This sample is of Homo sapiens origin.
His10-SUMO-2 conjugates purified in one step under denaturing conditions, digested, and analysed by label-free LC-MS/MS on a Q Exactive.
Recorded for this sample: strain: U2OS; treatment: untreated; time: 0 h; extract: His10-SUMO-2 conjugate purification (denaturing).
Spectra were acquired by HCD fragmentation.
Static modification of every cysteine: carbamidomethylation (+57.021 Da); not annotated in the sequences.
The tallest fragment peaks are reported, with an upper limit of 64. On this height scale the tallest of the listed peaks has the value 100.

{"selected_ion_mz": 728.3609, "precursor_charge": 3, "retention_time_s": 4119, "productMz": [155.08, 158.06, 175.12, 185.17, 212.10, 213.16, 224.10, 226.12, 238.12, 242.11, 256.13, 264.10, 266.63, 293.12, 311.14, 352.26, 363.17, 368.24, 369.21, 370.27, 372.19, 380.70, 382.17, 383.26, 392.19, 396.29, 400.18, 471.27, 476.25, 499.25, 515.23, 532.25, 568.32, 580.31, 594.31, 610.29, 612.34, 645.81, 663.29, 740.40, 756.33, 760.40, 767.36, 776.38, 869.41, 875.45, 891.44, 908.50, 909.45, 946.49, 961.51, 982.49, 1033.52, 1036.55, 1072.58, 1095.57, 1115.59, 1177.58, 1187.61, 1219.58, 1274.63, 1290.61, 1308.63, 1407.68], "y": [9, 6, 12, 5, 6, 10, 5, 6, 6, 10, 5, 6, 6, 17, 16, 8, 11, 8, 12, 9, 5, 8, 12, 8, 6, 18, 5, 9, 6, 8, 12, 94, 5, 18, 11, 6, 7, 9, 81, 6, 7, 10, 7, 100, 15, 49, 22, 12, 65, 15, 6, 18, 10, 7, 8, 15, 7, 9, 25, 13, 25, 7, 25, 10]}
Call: PGTLPNPTMPGSSAVLMPMER - confident
Modifications: none | Formula: C93H155N25O29S3 | Cleavages seen: 12 of 20 | From protein: Cyclic AMP-responsive element-binding protein 5 (CREB5, Q02930) | Residues: 180-200 | Neutral mass: 2182.061 Da | Order taken from the database: P1-G2, P5-N6, P7-M9, P10-S12, P18-E20
Ion assignments:
- b2, 155.08
- y1, 175.12
- internal VL-CO, 185.17
- internal PN, 212.10
- internal VL, 213.16
- internal PGS-H2O, 224.10
- b3-H2O, 238.12
- internal PGS, 242.11
- b3, 256.13
- y4++, 266.63
- b4, 369.21
- internal PGSSA, 400.18
- internal PGSSAV, 499.25
- y4-NH3, 515.23
- y4, 532.25
- b6, 580.31
- y5, 663.29
- b8-H2O, 760.40
- y6, 776.38
- y7, 875.45
- b9-H2O, 891.44
- b9, 909.45
- y8, 946.49
- y9, 1033.52
- b13-H2O, 1219.58
- y12, 1274.63
- b14-H2O, 1290.61
- b14, 1308.63